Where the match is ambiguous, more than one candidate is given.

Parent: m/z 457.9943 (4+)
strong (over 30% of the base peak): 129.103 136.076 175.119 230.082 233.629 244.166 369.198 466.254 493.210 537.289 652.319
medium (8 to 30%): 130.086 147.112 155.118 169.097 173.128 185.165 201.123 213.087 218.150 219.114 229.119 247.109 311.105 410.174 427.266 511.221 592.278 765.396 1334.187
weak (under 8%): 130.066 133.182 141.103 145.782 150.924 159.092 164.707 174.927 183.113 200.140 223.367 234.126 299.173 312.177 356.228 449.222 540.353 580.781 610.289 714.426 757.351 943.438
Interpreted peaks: y1+ (147.112); y2+ (218.150); y9++ (580.781); b3+ (356.228); b4+ (427.266); b5+ (540.353); y1-H2O+ (129.103); y1-NH3+ (130.086); y2-H2O+ (200.140); y2-NH3+ (201.123); immonium W (159.092)
Putative peptide: KVQALEVERDQWEAK 0.90
Mods: none
Precursor error: +0.1 ppm
Share of listed intensity explained: 23%
Neutral mass: 1827.948 Da

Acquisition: Taxon: Verticillium dahliae JR2. Conditions of this sample: strain: JR2; material: mycelium; medium: potato dextrose medium; time: 72 h growth; extract: GFP-Trap affinity pull-down. Cleaved with trypsin. Instrument: Q Exactive HF. Charge deconvolution was applied to those fragments whose charge was readable.